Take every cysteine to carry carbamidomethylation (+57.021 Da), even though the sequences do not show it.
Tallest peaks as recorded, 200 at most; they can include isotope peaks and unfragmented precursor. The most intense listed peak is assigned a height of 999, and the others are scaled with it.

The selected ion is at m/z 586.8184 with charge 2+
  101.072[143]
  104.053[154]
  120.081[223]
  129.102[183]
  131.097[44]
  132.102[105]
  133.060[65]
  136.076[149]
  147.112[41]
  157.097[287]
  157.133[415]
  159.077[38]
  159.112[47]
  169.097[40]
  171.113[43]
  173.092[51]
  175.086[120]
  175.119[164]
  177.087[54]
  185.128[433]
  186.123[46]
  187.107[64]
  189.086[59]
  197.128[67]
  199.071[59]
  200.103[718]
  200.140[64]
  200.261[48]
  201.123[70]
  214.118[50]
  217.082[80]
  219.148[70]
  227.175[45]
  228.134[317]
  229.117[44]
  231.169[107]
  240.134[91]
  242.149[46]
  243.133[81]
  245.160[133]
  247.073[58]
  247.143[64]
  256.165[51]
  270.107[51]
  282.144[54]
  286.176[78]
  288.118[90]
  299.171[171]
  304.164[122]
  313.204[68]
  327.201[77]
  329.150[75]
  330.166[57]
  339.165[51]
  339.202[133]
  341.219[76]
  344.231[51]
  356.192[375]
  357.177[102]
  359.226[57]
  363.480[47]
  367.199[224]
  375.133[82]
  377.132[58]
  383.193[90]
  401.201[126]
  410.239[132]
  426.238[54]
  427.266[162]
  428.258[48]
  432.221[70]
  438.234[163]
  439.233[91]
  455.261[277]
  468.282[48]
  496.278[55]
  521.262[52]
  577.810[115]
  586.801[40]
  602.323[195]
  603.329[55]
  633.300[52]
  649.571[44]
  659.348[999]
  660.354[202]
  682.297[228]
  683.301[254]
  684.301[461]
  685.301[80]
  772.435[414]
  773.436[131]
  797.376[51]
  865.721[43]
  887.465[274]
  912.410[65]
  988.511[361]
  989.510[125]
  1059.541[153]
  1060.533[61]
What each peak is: y6 at 659.348; b2 at 185.128; a2 at 157.133; y7 at 772.435; GGLQ internal at 356.192; y9 at 988.511; LGG internal at 228.134; y8 at 887.465; y6 13C at 660.354; y5 at 602.323; GLQ internal at 299.171; y1 at 175.119; y10 at 1059.541; Imm-Q at 101.072; y7 13C at 773.436; b4 at 401.201; y9 13C at 989.510; y2 at 304.164; precursor-H2O²⁺ at 577.810; ATD internal at 288.118; b4-H2O at 383.193; b3 at 286.176; LGGL internal at 341.219; y3 at 432.221; TDL internal at 330.166; b5-H2O at 496.278; y5 13C at 603.329; y10-H2O²⁺ at 521.262; ATD-H2O internal at 270.107
Proposed peptide: LATDLGGLQER
Estimated probability: 0.99
Modified residues: none
Precursor mass error: +2.2 ppm
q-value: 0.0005
Cleavage: one end was not made by the enzyme

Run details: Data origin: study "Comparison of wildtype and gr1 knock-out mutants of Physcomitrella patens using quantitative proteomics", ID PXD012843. Species sampled: Physcomitrium patens. Experimental condition: material: protonema; treatment: high light; time: 1 h; mixed genotypes: wild type background (plastid roGFP2 sensor line) and gr1 knockout. The digestion used trypsin. Setup: Q Exactive, HCD.